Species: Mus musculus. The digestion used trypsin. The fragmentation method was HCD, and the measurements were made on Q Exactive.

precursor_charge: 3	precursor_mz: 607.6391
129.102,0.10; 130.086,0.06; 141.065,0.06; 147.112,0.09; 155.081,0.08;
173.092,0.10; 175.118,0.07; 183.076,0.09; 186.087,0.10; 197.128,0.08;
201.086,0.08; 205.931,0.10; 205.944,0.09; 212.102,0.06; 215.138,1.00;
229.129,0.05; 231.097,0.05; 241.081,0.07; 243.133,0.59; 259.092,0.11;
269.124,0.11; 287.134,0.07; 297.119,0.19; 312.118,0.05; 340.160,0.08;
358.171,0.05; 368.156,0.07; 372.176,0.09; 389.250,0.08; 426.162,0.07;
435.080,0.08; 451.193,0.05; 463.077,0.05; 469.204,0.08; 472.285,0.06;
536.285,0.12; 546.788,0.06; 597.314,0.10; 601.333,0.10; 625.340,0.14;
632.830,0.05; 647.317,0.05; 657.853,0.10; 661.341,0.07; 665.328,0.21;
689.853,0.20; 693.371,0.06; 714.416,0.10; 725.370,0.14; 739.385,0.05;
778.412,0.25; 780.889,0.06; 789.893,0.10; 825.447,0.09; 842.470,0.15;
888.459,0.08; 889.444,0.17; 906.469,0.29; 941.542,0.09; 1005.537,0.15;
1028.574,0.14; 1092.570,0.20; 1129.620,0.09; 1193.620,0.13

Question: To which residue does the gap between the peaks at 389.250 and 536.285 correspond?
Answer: The observed gap, 147.035, agrees with the residue mass of methionine (M) with oxidation, 147.035.

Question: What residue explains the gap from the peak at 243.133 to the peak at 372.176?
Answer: Between the peaks lies a gap of 129.043, matching glutamate (E), for which the residue mass is 129.043.

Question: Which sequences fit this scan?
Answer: LEEAGGATSVQIEM[+15.9949]NKK (confident)

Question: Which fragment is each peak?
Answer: {"147.112": "y1", "389.250": "y3", "536.285": "y4", "665.328": "y5", "778.412": "y6", "906.469": "y7", "1005.537": "y8", "1092.570": "y9", "546.788": "y9++", "1193.620": "y10", "597.314": "y10++", "632.830": "y11++", "661.341": "y12++", "689.853": "y13++", "725.370": "y14++", "789.893": "y15++", "243.133": "b2", "372.176": "b3", "129.102": "y1-H2O", "130.086": "y1-NH3", "472.285": "y4-CH4SO", "601.333": "y5-CH4SO", "647.317": "y5-H2O", "714.416": "y6-CH4SO", "842.470": "y7-CH4SO", "888.459": "y7-H2O", "889.444": "y7-NH3", "941.542": "y8-CH4SO", "1028.574": "y9-CH4SO", "1129.620": "y10-CH4SO", "657.853": "y13-CH4SO++", "693.371": "y14-CH4SO++", "780.889": "y15-H2O++", "215.138": "a2", "155.081": "int(AT-H2O)", "173.092": "int(AT)", "183.076": "int(EA-H2O)", "186.087": "int(AGG)", "201.086": "int(EA)", "231.097": "int(EE-CO)", "241.081": "int(EE-H2O)", "259.092": "int(EE)", "287.134": "int(GGAT)"}

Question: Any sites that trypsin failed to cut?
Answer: 1 missed: after K16.

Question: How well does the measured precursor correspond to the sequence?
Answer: The expected m/z is 607.6401, making the error -1.7 ppm.